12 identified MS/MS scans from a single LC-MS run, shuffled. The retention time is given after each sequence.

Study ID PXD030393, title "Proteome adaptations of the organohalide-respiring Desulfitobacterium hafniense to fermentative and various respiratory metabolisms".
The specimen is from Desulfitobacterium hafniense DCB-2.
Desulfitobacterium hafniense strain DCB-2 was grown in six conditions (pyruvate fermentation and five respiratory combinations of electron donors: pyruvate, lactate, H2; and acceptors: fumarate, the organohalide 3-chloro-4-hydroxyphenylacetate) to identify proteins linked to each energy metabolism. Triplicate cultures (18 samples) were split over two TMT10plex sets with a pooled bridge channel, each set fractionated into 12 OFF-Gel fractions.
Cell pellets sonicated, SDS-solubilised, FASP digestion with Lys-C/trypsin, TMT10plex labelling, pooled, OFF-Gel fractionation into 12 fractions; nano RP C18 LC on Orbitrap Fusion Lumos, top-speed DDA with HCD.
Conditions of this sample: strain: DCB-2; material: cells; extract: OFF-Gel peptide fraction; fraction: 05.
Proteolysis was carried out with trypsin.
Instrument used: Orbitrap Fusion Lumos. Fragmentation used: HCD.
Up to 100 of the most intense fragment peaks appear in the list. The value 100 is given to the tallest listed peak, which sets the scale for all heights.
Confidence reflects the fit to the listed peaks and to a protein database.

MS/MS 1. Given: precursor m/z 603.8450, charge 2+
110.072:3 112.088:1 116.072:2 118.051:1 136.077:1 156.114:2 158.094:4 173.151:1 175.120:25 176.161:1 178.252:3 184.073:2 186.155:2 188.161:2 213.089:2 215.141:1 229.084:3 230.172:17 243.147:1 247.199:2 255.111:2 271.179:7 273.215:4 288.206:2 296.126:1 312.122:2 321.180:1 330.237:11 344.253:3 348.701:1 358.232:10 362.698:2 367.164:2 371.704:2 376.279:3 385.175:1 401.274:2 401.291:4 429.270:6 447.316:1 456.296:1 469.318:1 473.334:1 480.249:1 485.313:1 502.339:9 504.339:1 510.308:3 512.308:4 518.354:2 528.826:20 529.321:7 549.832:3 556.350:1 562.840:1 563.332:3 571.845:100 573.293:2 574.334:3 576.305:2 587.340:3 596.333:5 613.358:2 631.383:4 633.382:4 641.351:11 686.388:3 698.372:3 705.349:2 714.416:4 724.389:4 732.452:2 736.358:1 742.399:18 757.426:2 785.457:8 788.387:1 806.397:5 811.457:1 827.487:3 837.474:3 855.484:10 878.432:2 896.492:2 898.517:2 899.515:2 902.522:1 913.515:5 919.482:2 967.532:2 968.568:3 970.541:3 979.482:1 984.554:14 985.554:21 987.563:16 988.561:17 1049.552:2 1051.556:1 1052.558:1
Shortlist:
#1 (tmt)-QAM(ox)ETIIR	99%
Identified fragments: 112.088 is R-17 immonium, 158.094 is y1-17, 175.120 is y1, 230.172 is cleaved tag, 271.179 is y2-17, 288.206 is y2, 330.237 is a1, 358.232 is b1, 401.274 is a2, 401.291 is y3, 429.270 is b2, 485.313 is y4-17, 502.339 is y4, 512.308 is b3-64, 571.845 is prec-64^2, 576.305 is b3, 631.383 is y5, 641.351 is b4-64, 705.349 is b4, 714.416 is y6-64, 742.399 is b5-64, 785.457 is y7-64, 788.387 is b5-18, 806.397 is b5, 855.484 is b6-64, 919.482 is b6, 968.568 is b7-64
Recorded at 60.4 min

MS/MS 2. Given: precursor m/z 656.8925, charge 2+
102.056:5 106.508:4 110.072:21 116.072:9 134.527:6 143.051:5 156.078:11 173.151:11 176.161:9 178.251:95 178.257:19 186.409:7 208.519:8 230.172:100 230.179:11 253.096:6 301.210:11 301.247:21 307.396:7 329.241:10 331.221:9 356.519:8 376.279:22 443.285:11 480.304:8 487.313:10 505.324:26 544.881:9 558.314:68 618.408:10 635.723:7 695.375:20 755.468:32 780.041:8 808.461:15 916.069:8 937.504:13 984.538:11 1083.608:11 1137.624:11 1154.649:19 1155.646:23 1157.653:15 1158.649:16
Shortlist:
#1 (tmt)-VNDHLEK(tmt)	99%
Identified fragments: 102.056 is E immonium, 110.072 is H immonium, 230.172 is cleaved tag, 301.247 is a1, 329.241 is b1, 376.279 is y1, 443.285 is b2, 487.313 is y2-18, 505.324 is y2, 558.314 is b3, 618.408 is y3, 695.375 is b4, 755.468 is y4, 808.461 is b5, 937.504 is b6, 984.538 is y6
Recorded at 58.5 min

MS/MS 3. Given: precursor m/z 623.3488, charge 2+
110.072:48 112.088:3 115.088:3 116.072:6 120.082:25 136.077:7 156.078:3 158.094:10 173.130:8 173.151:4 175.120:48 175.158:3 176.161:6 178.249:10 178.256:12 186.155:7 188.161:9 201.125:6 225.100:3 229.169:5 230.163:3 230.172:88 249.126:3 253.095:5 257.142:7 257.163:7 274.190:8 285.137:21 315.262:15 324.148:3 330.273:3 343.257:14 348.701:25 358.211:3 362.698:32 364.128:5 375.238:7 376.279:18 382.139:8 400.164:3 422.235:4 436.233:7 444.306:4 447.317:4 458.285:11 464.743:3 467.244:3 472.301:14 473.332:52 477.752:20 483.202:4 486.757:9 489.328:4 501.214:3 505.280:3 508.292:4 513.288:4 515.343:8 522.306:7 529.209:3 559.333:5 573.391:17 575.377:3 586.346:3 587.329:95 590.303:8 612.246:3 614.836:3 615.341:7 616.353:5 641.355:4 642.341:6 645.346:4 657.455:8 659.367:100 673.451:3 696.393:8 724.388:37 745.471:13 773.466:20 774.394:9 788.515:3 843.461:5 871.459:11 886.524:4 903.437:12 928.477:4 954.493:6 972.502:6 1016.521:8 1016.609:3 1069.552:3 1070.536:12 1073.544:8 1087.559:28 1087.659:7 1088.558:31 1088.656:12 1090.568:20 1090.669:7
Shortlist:
#1 (tmt)-IEDHFTVR	99%
Identified fragments: 110.072 is H immonium, 112.088 is R-17 immonium, 120.082 is F immonium, 158.094 is y1-17, 173.130 is int. TV-28, 175.120 is y1, 201.125 is int. TV, 225.100 is int. DH-28, 230.172 is cleaved tag, 249.126 is int. FT, 253.095 is int. DH, 257.142 is int. HF-28, 257.163 is y2-17, 274.190 is y2, 285.137 is int. HF, 315.262 is a1, 343.257 is b1, 358.211 is y3-17, 362.698 is b4^2, 364.128 is int. EDH-18, 375.238 is y3, 382.139 is int. EDH, 400.164 is int. DHF, 436.233 is b5^2, 444.306 is a2, 472.301 is b2, 477.752 is b6-18^2, 486.757 is b6^2, 501.214 is int. DHFT, 505.280 is y4-17, 522.306 is y4, 529.209 is int. EDHF, 559.333 is a3, 587.329 is b3, 614.836 is prec-17^2, 641.355 is y5-18, 642.341 is y5-17, 659.367 is y5, 696.393 is a4, 724.388 is b4, 774.394 is y6, 843.461 is a5, 871.459 is b5, 903.437 is y7, 954.493 is b6-18, 972.502 is b6
Recorded at 68.1 min

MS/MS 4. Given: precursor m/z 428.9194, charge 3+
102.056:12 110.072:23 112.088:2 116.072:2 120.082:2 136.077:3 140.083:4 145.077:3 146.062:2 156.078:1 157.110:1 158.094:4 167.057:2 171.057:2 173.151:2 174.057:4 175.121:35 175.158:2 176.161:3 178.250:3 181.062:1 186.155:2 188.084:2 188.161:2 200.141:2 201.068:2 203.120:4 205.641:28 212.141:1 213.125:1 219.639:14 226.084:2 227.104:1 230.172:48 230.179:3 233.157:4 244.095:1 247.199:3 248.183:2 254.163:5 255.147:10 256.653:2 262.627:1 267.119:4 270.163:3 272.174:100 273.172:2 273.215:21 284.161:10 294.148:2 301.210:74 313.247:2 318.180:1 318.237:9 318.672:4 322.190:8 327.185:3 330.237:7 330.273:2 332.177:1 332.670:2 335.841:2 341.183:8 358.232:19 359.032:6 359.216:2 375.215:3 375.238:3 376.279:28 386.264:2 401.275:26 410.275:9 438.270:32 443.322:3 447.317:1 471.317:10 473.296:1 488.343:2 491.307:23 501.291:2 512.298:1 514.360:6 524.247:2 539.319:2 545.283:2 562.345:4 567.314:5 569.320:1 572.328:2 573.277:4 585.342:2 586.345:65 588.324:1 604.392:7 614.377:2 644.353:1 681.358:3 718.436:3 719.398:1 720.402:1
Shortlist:
#1 (tmt)-AHENLDK(tmt)	99%
Identified fragments: 102.056 is E immonium, 110.072 is H immonium, 219.639 is b2^2, 230.172 is cleaved tag, 273.215 is a1, 284.161 is b3^2, 301.210 is b1, 332.177 is b4-18^2, 332.670 is b4-17^2, 341.183 is b4^2, 376.279 is y1, 410.275 is a2, 438.270 is b2, 473.296 is y2-18, 491.307 is y2, 539.319 is a3, 567.314 is b3, 604.392 is y3, 681.358 is b4, 718.436 is y4
Recorded at 49.9 min

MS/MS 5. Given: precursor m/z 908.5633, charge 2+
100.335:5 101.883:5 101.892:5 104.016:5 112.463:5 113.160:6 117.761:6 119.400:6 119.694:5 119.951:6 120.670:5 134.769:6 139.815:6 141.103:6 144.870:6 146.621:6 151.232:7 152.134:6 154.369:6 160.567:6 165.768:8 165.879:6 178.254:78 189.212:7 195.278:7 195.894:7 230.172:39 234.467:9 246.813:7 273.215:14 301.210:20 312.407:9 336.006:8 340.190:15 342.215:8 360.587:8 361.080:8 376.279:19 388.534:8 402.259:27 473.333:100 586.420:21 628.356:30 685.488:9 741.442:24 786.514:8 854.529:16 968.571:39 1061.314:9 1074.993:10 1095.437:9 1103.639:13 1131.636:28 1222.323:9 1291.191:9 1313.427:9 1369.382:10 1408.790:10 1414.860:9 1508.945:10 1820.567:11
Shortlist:
#1 (tmt)-ATPELLNYVLPK(tmt)	99%
Identified fragments: 230.172 is cleaved tag, 273.215 is a1, 301.210 is b1, 340.190 is int. PEL, 376.279 is y1, 402.259 is b2, 473.333 is y2, 586.420 is y3, 628.356 is b4, 685.488 is y4, 741.442 is b5, 854.529 is b6, 968.571 is b7, 1103.639 is a8, 1131.636 is b8, 1414.860 is y10
Recorded at 114.1 min

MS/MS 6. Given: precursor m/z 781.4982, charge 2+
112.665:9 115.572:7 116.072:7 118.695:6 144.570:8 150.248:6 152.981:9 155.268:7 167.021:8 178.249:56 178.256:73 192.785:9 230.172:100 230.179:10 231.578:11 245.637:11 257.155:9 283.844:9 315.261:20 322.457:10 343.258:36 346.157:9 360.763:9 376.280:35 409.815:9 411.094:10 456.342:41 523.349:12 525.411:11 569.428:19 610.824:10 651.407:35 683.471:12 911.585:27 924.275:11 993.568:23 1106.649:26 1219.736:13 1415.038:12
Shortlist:
#1 (tmt)-IIIGGIDQFK(tmt)	99%
Identified fragments: 230.172 is cleaved tag, 315.261 is a1, 343.258 is b1, 376.280 is y1, 456.342 is b2, 523.349 is y2, 569.428 is b3, 651.407 is y3, 683.471 is b5, 911.585 is b7, 993.568 is y7, 1106.649 is y8, 1219.736 is y9
Recorded at 107.2 min

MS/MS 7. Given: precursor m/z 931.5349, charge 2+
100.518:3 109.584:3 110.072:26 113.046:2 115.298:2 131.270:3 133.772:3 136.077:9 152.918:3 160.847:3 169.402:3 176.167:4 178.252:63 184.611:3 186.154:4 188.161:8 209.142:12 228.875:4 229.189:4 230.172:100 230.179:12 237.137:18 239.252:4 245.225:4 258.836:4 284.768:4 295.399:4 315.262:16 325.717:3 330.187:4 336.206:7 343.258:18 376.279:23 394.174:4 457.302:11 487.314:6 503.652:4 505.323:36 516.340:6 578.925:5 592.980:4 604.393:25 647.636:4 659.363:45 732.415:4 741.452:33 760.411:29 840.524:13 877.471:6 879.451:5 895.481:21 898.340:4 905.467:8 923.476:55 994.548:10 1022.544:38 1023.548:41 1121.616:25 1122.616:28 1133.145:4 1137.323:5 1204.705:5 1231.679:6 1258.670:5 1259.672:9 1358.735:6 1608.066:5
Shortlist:
#1 (tmt)-LNSDTYVVHVEK(tmt)	99%
Identified fragments: 110.072 is H immonium, 136.077 is Y immonium, 209.142 is int. VH-28, 230.172 is cleaved tag, 237.137 is int. VH, 315.262 is a1, 336.206 is int. VVH, 343.258 is b1, 376.279 is y1, 457.302 is b2, 487.314 is y2-18, 505.323 is y2, 516.340 is a3, 604.393 is y3, 659.363 is b4, 732.415 is a5, 741.452 is y4, 760.411 is b5, 840.524 is y5, 895.481 is a6, 905.467 is b6-18, 923.476 is b6, 994.548 is a7, 1022.544 is b7, 1023.548 is b7 M+1, 1121.616 is b8, 1122.616 is b8 M+1, 1258.670 is b9
Recorded at 78.4 min

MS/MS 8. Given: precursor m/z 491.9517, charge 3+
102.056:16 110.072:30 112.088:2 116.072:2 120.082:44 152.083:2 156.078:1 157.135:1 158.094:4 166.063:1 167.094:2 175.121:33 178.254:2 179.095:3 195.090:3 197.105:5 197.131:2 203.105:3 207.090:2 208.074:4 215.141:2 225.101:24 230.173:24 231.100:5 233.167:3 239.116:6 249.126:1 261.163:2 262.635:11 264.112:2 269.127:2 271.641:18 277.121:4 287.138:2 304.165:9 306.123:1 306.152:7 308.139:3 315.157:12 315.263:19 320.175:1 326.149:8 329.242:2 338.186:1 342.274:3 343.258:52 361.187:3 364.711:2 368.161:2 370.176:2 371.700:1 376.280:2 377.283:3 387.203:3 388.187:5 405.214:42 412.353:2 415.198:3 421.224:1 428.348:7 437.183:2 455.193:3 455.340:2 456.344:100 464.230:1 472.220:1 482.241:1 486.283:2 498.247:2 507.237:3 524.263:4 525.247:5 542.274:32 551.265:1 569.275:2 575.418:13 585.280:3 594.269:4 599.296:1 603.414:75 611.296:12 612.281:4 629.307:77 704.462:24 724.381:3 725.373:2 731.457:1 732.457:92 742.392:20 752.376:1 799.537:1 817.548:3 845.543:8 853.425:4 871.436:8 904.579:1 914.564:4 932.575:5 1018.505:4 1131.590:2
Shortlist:
#1 (tmt)-ILFEISHTER	99%
Identified fragments: 102.056 is E immonium, 110.072 is H immonium, 112.088 is R-17 immonium, 120.082 is F immonium, 158.094 is y1-17, 175.121 is y1, 197.105 is int. SH-28, 203.105 is int. TE-28, 207.090 is int. SH-18, 225.101 is int. SH, 230.173 is cleaved tag, 231.100 is int. TE, 233.167 is int. LF-28, 239.116 is int. HT, 249.126 is int. FE-28, 261.163 is int. LF, 262.635 is y4-18^2, 271.641 is y4^2, 277.121 is int. FE, 287.138 is y2-17, 304.165 is y2, 306.152 is y5-18^2, 308.139 is int. SHT-18, 315.157 is y5^2, 315.263 is a1, 320.175 is int. ISH-18, 326.149 is int. SHT, 338.186 is int. ISH, 343.258 is b1, 368.161 is int. HTE, 371.700 is y6^2, 387.203 is y3-18, 388.187 is y3-17, 405.214 is y3, 428.348 is a2, 455.193 is int. SHTE, 456.344 is b2, 524.263 is y4-18, 525.247 is y4-17, 542.274 is y4, 575.418 is a3, 603.414 is b3, 611.296 is y5-18, 612.281 is y5-17, 629.307 is y5, 704.462 is a4, 724.381 is y6-18, 732.457 is b4, 742.392 is y6, 817.548 is a5, 845.543 is b5, 853.425 is y7-18, 871.436 is y7, 904.579 is a6, 914.564 is b6-18, 932.575 is b6, 1018.505 is y8, 1131.590 is y9
Recorded at 88.8 min

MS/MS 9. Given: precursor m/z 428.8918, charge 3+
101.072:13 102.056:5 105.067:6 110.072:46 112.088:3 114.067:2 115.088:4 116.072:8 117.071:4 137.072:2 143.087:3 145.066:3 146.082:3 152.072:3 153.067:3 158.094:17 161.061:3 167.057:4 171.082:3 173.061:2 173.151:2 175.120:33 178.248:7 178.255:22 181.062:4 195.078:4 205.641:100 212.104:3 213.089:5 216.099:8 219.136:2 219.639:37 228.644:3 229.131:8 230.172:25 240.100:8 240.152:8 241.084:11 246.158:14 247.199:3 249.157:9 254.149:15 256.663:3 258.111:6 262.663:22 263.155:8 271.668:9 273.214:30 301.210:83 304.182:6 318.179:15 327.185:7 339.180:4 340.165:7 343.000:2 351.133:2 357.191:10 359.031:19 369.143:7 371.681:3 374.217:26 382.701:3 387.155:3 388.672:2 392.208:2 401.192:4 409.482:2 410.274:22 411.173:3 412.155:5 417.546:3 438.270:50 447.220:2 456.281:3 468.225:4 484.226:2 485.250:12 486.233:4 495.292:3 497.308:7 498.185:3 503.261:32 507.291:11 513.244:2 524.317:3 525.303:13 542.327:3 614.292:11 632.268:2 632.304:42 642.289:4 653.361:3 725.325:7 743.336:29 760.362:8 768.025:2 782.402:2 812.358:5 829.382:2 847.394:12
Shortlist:
#1 (tmt)-AHSQEEQAR	99%
Identified fragments: 101.072 is Q immonium, 102.056 is E immonium, 110.072 is H immonium, 112.088 is R-17 immonium, 158.094 is y1-17, 175.120 is y1, 216.099 is int. SQ, 219.639 is b2^2, 229.131 is y2-17, 230.172 is cleaved tag, 240.100 is int. QE-18, 246.158 is y2, 254.149 is b3-18^2, 258.111 is int. QE, 263.155 is b3^2, 273.214 is a1, 301.210 is b1, 318.179 is b4-18^2, 327.185 is b4^2, 357.191 is y3-17, 369.143 is int. QEE-18, 371.681 is y6-18^2, 374.217 is y3, 382.701 is b5-18^2, 387.155 is int. QEE, 410.274 is a2, 438.270 is b2, 447.220 is b6-18^2, 485.250 is y4-18, 486.233 is y4-17, 497.308 is a3, 503.261 is y4, 507.291 is b3-18, 525.303 is b3, 614.292 is y5-18, 632.304 is y5, 653.361 is b4, 743.336 is y6-17, 760.362 is y6, 782.402 is b5, 829.382 is y7-18, 847.394 is y7
Recorded at 29.6 min

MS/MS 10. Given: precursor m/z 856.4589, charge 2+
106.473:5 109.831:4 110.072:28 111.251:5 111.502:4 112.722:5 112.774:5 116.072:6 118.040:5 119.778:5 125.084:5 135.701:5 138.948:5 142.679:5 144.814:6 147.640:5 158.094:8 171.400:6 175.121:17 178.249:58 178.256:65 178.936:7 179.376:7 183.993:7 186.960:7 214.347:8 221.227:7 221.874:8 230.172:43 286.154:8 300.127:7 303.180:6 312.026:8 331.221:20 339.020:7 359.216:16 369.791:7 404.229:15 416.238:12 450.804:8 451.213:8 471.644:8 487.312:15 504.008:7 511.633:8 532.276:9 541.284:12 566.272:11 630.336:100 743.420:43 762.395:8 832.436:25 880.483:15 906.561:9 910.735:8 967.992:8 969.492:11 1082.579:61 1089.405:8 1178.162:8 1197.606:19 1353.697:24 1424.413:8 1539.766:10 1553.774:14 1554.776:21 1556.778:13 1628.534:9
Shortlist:
#1 (tmt)-EGVDLHSNNLTQR	99%
Identified fragments: 110.072 is H immonium, 158.094 is y1-17, 175.121 is y1, 230.172 is cleaved tag, 286.154 is y2-17, 303.180 is y2, 331.221 is a1, 359.216 is b1, 404.229 is y3, 416.238 is b2, 487.312 is a3, 532.276 is b8-18^2, 541.284 is b8^2, 630.336 is b4, 743.420 is b5, 832.436 is y7, 880.483 is b6, 969.492 is y8, 1082.579 is y9, 1197.606 is y10, 1353.697 is y12
Recorded at 61.2 min

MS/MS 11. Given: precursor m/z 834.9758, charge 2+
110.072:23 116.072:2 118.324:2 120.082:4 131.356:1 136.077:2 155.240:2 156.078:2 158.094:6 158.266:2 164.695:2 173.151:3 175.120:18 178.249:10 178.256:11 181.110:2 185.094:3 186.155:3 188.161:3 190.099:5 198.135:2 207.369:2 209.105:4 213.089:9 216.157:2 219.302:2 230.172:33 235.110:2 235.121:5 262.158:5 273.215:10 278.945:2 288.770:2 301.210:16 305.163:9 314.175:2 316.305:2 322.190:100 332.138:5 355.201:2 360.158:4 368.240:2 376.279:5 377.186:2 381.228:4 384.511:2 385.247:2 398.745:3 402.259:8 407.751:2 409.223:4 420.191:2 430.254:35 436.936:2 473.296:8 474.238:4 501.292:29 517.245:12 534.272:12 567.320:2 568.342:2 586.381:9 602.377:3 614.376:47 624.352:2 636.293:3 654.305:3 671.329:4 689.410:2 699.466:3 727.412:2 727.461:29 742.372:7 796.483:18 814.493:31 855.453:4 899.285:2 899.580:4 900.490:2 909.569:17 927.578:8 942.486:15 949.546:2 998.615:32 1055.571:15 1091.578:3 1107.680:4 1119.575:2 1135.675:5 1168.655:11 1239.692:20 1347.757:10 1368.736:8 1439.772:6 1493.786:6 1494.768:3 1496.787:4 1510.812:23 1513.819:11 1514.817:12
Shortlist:
#1 (tmt)-AEALISIAHPDFR	99%
Identified fragments: 110.072 is H immonium, 120.082 is F immonium, 158.094 is y1-17, 175.120 is y1, 181.110 is int. AH-28, 185.094 is int. PD-28, 209.105 is int. AH, 213.089 is int. PD, 230.172 is cleaved tag, 235.121 is int. HP, 273.215 is a1, 301.210 is b1, 305.163 is y2-17, 314.175 is int. EAL, 322.190 is y2, 360.158 is int. PDF, 385.247 is int. ALIS, 402.259 is a2, 409.223 is int. SIAH, 420.191 is y3-17, 430.254 is b2, 473.296 is a3, 501.292 is b3, 517.245 is y4-17, 534.272 is y4, 568.342 is b9^2, 586.381 is a4, 614.376 is b4, 654.305 is y5-17, 671.329 is y5, 699.466 is a5, 727.461 is b5, 742.372 is y6, 796.483 is b6-18, 814.493 is b6, 855.453 is y7, 899.580 is a7, 909.569 is b7-18, 927.578 is b7, 942.486 is y8, 998.615 is b8, 1055.571 is y9, 1107.680 is a9, 1135.675 is b9, 1168.655 is y10, 1239.692 is y11, 1347.757 is b11, 1368.736 is y12
Recorded at 93.6 min

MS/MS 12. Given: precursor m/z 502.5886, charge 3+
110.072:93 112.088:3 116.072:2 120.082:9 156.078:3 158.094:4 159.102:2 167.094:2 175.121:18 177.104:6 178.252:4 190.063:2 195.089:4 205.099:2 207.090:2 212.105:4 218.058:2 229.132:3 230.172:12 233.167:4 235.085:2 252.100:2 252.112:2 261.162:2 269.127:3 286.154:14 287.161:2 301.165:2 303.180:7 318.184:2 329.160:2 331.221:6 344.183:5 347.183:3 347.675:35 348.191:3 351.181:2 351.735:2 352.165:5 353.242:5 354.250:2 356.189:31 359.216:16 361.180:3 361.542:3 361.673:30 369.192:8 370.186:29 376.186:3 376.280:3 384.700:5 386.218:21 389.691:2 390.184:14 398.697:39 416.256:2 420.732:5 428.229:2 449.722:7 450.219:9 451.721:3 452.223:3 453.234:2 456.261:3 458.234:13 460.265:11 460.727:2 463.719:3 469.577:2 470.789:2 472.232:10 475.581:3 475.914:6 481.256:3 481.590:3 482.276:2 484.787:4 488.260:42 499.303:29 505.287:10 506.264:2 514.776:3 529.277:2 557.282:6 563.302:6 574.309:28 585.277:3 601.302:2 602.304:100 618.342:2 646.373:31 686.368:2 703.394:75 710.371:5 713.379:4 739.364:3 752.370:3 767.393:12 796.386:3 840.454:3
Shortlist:
#1 (tmt)-EENHGFIM(ox)QR	99%
Identified fragments: 110.072 is H immonium, 112.088 is R-17 immonium, 120.082 is F immonium, 158.094 is y1-17, 167.094 is int. HG-28, 175.121 is y1, 177.104 is int. GF-28, 195.089 is int. HG, 205.099 is int. GF, 230.172 is cleaved tag, 233.167 is int. FI-28, 252.112 is int. NH, 261.162 is int. FI, 286.154 is y2-17, 303.180 is y2, 318.184 is int. GFI, 331.221 is a1, 359.216 is b1, 361.180 is b4-18^2, 361.673 is b4-17^2, 370.186 is b4^2, 386.218 is y3-64, 389.691 is b5-18^2, 390.184 is b5-17^2, 398.697 is b5^2, 450.219 is y3, 460.265 is a2, 463.719 is b6-17^2, 472.232 is b6^2, 481.256 is prec-64^3, 481.590 is prec-64^3 M+1, 488.260 is b2, 499.303 is y4-64, 563.302 is y4, 574.309 is a3, 585.277 is b3-17, 602.304 is b3, 646.373 is y5-64, 703.394 is y6-64, 710.371 is y5, 739.364 is b4, 767.393 is y6, 796.386 is b5, 840.454 is y7-64
Recorded at 52.1 min